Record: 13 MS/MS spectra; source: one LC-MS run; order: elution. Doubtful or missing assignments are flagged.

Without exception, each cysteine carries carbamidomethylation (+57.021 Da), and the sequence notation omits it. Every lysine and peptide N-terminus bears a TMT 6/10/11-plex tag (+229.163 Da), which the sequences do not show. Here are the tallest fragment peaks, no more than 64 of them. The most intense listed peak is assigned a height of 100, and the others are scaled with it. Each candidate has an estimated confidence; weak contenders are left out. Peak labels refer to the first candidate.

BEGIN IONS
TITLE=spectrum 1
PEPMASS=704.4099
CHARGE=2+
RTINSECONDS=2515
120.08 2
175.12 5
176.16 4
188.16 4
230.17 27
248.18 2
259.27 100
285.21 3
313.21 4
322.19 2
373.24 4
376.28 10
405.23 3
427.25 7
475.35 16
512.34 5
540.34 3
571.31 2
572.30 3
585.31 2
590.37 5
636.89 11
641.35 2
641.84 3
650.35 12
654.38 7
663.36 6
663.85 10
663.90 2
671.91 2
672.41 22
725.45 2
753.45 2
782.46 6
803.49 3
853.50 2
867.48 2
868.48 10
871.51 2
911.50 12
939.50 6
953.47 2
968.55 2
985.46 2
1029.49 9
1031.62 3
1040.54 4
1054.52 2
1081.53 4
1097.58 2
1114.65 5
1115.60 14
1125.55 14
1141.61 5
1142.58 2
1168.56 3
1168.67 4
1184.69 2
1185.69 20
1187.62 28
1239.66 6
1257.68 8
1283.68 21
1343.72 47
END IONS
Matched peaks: 230.17 (whole tag), 376.28 (y1), 427.25 (b2-64), 475.35 (y2), 540.34 (b3-64), 590.37 (y3), 654.38 (b4-64), 671.91 (parent-64(2+)), 672.41 (y4-17), 753.45 (b5-64), 803.49 (y5), 868.48 (b6-64)
Interpretation: M(+15.99)NINVDVK via the M+1 peak (confidence 55%)

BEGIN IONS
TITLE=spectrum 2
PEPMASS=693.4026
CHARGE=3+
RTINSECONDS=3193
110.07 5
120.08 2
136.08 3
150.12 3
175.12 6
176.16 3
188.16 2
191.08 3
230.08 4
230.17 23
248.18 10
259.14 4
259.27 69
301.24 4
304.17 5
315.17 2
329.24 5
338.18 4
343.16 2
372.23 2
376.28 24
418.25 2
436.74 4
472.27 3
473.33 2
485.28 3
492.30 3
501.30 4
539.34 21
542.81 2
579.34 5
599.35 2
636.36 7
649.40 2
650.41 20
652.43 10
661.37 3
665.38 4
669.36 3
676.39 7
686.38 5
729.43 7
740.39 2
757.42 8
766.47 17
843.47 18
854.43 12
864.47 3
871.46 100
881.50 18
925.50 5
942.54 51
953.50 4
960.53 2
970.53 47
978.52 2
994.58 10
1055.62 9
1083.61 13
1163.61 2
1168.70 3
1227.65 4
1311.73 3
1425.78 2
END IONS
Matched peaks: 136.08 (Imm-Y), 230.08 (internal N(+0.98)N), 230.17 (whole tag), 343.16 (internal LN(+0.98)N), 376.28 (y1), 501.30 (b2), 539.34 (y2), 652.43 (y3), 669.36 (b4-17), 686.38 (b4), 729.43 (a5), 740.39 (b5-17), 757.42 (b5), 766.47 (y4), 843.47 (a6), 854.43 (b6-17), 864.47 (y5-17), 871.46 (b6), 881.50 (y5), 942.54 (a7), 953.50 (b7-17), 970.53 (b7), 994.58 (y6), 1055.62 (a8), 1083.61 (b8), 1311.73 (b10), 1425.78 (b11)
Interpretation: RDANANVILN(+0.98)NLYK via the M+1 peak (confidence 90%)
Backbone bonds with an ion: 11 of 13

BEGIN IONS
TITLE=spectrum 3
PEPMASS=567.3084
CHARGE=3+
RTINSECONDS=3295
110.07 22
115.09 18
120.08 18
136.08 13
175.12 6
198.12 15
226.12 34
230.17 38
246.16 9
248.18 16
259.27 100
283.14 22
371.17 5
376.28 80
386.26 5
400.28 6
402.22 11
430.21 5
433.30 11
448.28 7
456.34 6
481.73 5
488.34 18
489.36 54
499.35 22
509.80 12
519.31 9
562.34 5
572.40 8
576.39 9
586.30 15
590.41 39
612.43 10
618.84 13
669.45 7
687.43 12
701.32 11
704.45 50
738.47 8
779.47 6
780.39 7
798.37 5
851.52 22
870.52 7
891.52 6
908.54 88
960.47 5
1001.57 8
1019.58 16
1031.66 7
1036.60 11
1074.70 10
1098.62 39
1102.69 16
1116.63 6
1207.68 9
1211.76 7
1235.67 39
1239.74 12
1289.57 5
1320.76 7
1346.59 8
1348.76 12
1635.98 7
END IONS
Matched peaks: 175.12 (y1), 230.17 (whole tag), 246.16 (y2), 400.28 (b2), 499.35 (b3), 586.30 (y6), 612.43 (b4), 669.45 (b5), 701.32 (y7)
Interpretation: VAVLGCAVN(+0.98)GPGEAR (confidence 75%)

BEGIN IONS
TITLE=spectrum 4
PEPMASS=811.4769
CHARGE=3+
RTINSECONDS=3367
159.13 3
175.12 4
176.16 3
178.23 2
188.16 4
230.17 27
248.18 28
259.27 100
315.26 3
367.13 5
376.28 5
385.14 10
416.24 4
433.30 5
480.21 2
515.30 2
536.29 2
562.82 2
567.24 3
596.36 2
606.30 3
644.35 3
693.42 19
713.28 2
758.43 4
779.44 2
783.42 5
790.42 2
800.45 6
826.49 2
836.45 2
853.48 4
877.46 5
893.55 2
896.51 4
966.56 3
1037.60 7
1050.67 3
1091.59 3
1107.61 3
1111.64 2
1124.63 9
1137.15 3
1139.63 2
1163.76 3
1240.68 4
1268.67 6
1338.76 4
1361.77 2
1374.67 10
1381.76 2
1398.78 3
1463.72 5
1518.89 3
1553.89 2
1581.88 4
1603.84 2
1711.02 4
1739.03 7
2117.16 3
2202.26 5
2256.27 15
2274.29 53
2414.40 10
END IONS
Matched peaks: 230.17 (whole tag), 376.28 (y1), 416.24 (b2), 433.30 (y2), 515.30 (b3), 596.36 (y3), 644.35 (b4), 693.42 (y4), 783.42 (b5-17), 800.45 (b5), 896.51 (b6-17), 1050.67 (y5), 1111.64 (a8), 1139.63 (b8), 1163.76 (y6), 1240.68 (a9), 1268.67 (b9), 1381.76 (b10), 1518.89 (y9), 1711.02 (a11), 1739.03 (b11)
Interpretation: GEVERLPEELKPYGK via the M+1 peak (confidence 99%)
Backbone bonds with an ion: 12 of 14 | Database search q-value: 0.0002

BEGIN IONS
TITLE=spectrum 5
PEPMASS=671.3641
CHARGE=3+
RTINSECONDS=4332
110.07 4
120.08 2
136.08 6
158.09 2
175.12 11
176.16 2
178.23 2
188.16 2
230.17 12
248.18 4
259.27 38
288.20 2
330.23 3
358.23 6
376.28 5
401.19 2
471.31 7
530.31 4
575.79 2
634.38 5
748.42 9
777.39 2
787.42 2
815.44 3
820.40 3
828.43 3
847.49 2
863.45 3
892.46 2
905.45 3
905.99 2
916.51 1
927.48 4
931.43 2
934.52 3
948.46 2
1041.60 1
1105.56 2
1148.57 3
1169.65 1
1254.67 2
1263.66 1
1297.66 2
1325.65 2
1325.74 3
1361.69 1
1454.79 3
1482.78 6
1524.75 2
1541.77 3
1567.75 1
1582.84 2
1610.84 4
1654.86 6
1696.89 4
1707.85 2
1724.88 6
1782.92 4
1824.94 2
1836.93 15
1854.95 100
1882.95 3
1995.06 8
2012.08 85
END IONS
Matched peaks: none
Interpretation: unidentified

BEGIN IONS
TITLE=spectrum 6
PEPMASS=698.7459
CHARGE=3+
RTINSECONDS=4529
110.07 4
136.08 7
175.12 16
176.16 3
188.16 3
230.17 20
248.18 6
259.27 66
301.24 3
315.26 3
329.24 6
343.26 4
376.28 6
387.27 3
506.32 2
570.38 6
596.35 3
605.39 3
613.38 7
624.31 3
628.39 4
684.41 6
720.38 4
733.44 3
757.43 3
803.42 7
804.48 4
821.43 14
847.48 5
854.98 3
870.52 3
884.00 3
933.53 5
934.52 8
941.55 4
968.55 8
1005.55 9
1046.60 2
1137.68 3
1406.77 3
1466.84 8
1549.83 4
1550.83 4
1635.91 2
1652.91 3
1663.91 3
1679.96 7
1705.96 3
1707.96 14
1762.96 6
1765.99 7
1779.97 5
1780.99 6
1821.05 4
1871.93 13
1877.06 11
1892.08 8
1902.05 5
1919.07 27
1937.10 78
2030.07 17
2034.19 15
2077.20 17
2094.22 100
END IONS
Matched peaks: 175.12 (y1), 230.17 (whole tag), 301.24 (a1), 329.24 (b1), 387.27 (y3), 628.39 (b4), 1137.68 (y7), 1466.84 (y10), 1652.91 (y12), 1679.96 (a11), 1707.96 (b11), 1765.99 (y13), 1821.05 (b12), 2094.22 (parent)
Interpretation: VLGEVTEEKLEIVR, carrying a sodium ion in place of a proton (+21.982 Da) at an undetermined site (confidence 40%)

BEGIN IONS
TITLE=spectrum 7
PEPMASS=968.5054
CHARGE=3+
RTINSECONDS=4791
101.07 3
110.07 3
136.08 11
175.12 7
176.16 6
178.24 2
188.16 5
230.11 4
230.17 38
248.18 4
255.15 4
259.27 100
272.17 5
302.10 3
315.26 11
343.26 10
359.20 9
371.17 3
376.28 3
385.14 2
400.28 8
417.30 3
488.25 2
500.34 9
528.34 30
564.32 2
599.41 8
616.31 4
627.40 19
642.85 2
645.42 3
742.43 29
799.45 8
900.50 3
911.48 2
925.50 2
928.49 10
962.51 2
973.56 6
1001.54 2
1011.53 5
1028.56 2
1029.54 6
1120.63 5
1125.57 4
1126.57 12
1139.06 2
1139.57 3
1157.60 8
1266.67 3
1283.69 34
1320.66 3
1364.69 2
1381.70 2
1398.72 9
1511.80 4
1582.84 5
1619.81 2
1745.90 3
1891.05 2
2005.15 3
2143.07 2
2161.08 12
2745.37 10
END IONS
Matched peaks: 101.07 (Imm-Q), 136.08 (Imm-Y), 175.12 (y1), 230.11 (internal TQ), 230.17 (whole tag), 255.15 (y2-17), 272.17 (y2), 302.10 (internal N(+0.98)GE), 315.26 (a1), 343.26 (b1), 359.20 (y3), 400.28 (b2), 488.25 (y4), 500.34 (a3), 528.34 (b3), 599.41 (a4), 616.31 (y5), 627.40 (b4), 742.43 (b5), 799.45 (b6), 900.50 (a7), 928.49 (b7), 962.51 (parent-17(3+)), 973.56 (y6), 1001.54 (a8), 1011.53 (b8-18), 1029.54 (b8), 1120.63 (y7), 1157.60 (b9), 1266.67 (y8-17), 1283.69 (y8), 1320.66 (b10), 1364.69 (b20(2+)), 1381.70 (y9-17), 1398.72 (y9), 1511.80 (y10), 1582.84 (y11), 1619.81 (b13), 1745.90 (y12), 2143.07 (y16-18), 2161.08 (y16)
Interpretation: LGQVN(+0.98)GETQYALDYFKQESPR via the M+1 peak (confidence 90%)
Backbone bonds with an ion: 20 of 20

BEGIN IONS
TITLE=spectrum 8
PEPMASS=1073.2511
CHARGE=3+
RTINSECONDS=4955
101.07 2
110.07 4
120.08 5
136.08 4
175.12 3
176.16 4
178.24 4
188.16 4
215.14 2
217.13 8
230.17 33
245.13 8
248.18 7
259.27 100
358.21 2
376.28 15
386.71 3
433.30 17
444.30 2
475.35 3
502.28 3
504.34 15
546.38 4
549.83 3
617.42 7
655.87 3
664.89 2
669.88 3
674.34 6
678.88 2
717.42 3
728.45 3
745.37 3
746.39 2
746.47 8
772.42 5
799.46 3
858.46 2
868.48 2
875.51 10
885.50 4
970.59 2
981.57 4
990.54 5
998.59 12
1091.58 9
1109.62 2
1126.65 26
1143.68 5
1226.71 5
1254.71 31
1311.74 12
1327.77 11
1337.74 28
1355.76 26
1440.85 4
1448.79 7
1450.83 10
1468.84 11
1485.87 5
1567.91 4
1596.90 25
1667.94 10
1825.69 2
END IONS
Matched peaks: 101.07 (Imm-Q), 120.08 (Imm-F), 215.14 (internal TI), 217.13 (internal PF-28), 230.17 (whole tag), 245.13 (internal PF), 358.21 (internal PFI), 376.28 (y1), 386.71 (b4(2+)), 433.30 (y2), 504.34 (y3), 617.42 (y4), 728.45 (y5-18), 746.47 (y5), 772.42 (b4), 868.48 (b5-17), 875.51 (y6), 885.50 (b5), 970.59 (a6), 981.57 (b6-17), 990.54 (y7), 998.59 (b6), 1091.58 (y8), 1109.62 (b7-17), 1126.65 (b7), 1226.71 (a8), 1254.71 (b8), 1337.74 (b9-18), 1355.76 (b9), 1440.85 (a10), 1448.79 (y11), 1450.83 (b10-18), 1468.84 (b10), 1596.90 (b11), 1667.94 (b12)
Interpretation: ERQELLQQTIQATPFITDEELAGK via the M+1 peak (confidence 95%)
Backbone bonds with an ion: 18 of 23 | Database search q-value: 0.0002

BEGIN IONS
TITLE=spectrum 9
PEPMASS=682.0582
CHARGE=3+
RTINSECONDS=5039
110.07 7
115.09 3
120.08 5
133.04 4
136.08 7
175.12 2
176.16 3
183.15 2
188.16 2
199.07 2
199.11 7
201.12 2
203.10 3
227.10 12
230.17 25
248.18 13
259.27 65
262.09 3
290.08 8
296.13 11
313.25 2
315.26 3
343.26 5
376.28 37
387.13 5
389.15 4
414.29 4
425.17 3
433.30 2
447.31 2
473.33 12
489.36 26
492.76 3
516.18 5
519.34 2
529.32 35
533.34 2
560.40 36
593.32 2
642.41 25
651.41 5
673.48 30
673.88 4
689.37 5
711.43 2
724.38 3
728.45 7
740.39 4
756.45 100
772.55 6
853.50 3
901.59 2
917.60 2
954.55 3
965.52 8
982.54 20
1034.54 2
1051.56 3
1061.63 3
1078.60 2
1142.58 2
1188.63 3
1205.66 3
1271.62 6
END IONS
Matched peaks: 133.04 (Imm-C(cam)), 199.11 (internal PE-28), 227.10 (internal PE), 230.17 (whole tag), 262.09 (internal EC-28), 290.08 (internal EC), 315.26 (a1), 343.26 (b1), 376.28 (y1), 387.13 (internal PEC), 389.15 (internal CEV), 414.29 (b2), 489.36 (y2), 516.18 (internal PECE), 529.32 (b3), 560.40 (y3), 642.41 (b4), 673.48 (y4), 728.45 (a5), 756.45 (b5), 772.55 (y5), 853.50 (b6), 901.59 (y6), 954.55 (a7), 965.52 (b7-17), 982.54 (b7), 1061.63 (y7), 1142.58 (b8), 1271.62 (b9)
Interpretation: IADINPECEVIALK via the M+1 peak (confidence 99%)
Backbone bonds with an ion: 13 of 13 | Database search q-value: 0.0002

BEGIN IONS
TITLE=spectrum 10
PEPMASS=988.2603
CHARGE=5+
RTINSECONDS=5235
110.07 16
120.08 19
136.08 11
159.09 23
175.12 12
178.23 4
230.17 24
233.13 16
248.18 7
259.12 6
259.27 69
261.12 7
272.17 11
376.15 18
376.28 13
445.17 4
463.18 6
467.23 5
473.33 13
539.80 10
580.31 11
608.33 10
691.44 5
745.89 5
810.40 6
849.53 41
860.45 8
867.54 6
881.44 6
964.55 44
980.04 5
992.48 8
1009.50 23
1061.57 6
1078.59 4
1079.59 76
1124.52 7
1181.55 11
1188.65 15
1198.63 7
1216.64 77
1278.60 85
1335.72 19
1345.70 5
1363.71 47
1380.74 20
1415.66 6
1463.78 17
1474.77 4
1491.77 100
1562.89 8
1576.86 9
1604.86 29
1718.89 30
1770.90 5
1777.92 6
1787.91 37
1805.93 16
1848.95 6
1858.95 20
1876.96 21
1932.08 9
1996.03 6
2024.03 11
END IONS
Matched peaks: 110.07 (Imm-H), 120.08 (Imm-F), 136.08 (Imm-Y), 159.09 (Imm-W), 175.12 (y1), 230.17 (whole tag), 233.13 (internal PY-28), 261.12 (internal PY), 376.15 (internal PYD), 463.18 (internal PYDS), 467.23 (y3), 580.31 (y4), 810.40 (y6), 849.53 (b3), 881.44 (y7), 964.55 (b4), 992.48 (y8-17), 1009.50 (y8), 1061.57 (b5-18), 1079.59 (b5), 1124.52 (y9), 1181.55 (y10), 1188.65 (a6), 1198.63 (b6-18), 1216.64 (b6), 1278.60 (y11), 1335.72 (a7), 1345.70 (b7-18), 1363.71 (b7), 1415.66 (y12), 1463.78 (a8), 1491.77 (b8), 1576.86 (a9), 1604.86 (b9), 1718.89 (b10), 1787.91 (b11-18), 1805.93 (b11), 1858.95 (b12-18), 1876.96 (b12), 1996.03 (a13), 2024.03 (b13)
Interpretation: FKDN(+0.98)DHFQLNSAFPYDSWGELSAYDNHPGDQATELYER via the M+1 peak (confidence 55%); or FKDN(+0.98)DHFQLNSAFPYDSWGELSAYDN(+0.98)HPGDQATELYER (confidence 30%)

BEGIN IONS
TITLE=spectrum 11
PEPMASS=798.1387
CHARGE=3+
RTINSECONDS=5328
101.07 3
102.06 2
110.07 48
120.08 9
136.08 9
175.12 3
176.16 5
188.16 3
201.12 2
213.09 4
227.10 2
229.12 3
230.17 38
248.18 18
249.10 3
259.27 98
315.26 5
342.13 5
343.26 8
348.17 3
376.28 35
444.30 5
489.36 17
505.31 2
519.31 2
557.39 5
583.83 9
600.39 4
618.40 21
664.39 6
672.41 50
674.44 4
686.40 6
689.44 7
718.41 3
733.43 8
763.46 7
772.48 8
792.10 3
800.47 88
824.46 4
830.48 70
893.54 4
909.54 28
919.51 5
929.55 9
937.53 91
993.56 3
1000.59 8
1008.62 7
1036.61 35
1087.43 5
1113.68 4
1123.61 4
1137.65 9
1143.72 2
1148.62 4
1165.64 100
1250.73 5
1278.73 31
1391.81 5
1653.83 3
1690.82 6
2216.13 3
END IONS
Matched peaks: 101.07 (Imm-Q), 102.06 (Imm-E), 110.07 (Imm-H), 201.12 (internal LD-28), 213.09 (internal PD), 229.12 (internal LD), 230.17 (whole tag), 315.26 (a1), 342.13 (internal PDE), 343.26 (b1), 376.28 (y1), 444.30 (b2), 489.36 (y2), 557.39 (b3), 600.39 (y3-18), 618.40 (y3), 672.41 (b4), 733.43 (y4), 772.48 (a5), 800.47 (b5), 830.48 (y5), 909.54 (a6), 929.55 (y6), 937.53 (b6), 1000.59 (y7), 1036.61 (b7), 1113.68 (y8), 1137.65 (a8), 1148.62 (b8-17), 1165.64 (b8), 1250.73 (a9), 1278.73 (b9), 1391.81 (b10)
Interpretation: LTLDQHVELLAVPDELK via the M+1 peak (confidence 99%)
Backbone bonds with an ion: 16 of 16 | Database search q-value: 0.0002

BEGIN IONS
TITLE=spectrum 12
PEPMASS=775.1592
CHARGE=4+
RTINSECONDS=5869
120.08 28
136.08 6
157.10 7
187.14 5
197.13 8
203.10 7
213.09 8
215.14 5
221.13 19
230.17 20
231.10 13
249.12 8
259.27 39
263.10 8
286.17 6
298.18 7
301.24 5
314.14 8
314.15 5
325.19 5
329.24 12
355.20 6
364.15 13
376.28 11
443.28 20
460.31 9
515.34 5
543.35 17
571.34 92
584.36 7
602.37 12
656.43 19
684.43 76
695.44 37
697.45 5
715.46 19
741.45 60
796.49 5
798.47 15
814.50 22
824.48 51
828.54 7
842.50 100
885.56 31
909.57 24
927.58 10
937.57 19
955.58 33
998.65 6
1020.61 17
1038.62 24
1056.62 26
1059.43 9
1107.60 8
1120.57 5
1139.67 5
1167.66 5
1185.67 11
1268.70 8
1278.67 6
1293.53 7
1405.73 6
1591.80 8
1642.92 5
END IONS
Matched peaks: 136.08 (Imm-Y), 230.17 (whole tag), 376.28 (y1), 515.34 (b3), 584.36 (b4-18), 602.37 (b4), 695.44 (y3), 697.45 (b5-18), 715.46 (b5), 828.54 (b6), 885.56 (b7), 998.65 (b8), 1107.60 (y7), 1405.73 (y10-64), 1591.80 (y12-64)
Interpretation: TAISLLGLLDSEADTM(+15.99)NPEAN(+0.98)YRK (confidence 90%)
Mass error: +0.7 ppm | Backbone bonds with an ion: 9 of 23 | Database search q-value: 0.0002

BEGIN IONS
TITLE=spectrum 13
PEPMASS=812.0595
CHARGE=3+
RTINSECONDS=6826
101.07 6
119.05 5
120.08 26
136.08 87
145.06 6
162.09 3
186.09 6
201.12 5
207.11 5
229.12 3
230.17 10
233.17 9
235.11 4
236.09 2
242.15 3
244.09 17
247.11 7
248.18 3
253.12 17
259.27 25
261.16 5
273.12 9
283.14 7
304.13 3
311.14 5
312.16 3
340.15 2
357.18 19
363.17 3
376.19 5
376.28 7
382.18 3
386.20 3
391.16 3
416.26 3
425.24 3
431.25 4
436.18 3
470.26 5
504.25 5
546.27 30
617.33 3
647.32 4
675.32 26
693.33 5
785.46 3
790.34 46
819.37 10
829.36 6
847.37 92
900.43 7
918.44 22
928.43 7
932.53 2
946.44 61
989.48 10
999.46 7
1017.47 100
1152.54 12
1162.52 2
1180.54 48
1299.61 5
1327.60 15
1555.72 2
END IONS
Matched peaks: 101.07 (Imm-Q), 120.08 (Imm-F), 136.08 (Imm-Y), 145.06 (internal SG), 186.09 (internal GQ), 201.12 (internal LS), 229.12 (internal ID), 230.17 (whole tag), 233.17 (internal FI-28), 235.11 (y2-18), 242.15 (internal QL), 244.09 (internal DQ), 253.12 (y2), 261.16 (internal FI), 273.12 (internal SGQ), 283.14 (internal YF-28), 311.14 (internal YF), 357.18 (internal IDQ), 363.17 (y3-18), 376.19 (internal FID), 382.18 (internal AYF), 386.20 (internal LSGQ), 431.25 (b2), 436.18 (internal SGQY), 470.26 (internal IDQL), 504.25 (internal FIDQ), 546.27 (b3), 647.32 (a4), 675.32 (b4), 790.34 (b5), 819.37 (a6), 829.36 (b6-18), 847.37 (b6), 918.44 (a7), 928.43 (b7-18), 946.44 (b7), 989.48 (a8), 999.46 (b8-18), 1017.47 (b8), 1152.54 (a9), 1162.52 (b9-18), 1180.54 (b9), 1299.61 (a10), 1327.60 (b10), 1555.72 (b12)
Interpretation: SNDEN(+0.98)GVAYFIDQLLSGQYA (confidence 99%)
Mass error: +1.1 ppm | Backbone bonds with an ion: 11 of 19 | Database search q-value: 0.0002

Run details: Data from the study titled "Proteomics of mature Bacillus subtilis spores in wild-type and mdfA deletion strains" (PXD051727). The sample derives from Bacillus subtilis PY79. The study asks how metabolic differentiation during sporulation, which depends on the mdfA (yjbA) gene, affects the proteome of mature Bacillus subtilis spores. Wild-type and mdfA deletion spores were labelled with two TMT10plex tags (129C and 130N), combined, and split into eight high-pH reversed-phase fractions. Sample conditions: strain: PY79; material: mature spores; extract: high pH reversed-phase peptide fraction; fraction: 4. The digestion used trypsin. MS/MS acquired on Orbitrap Fusion.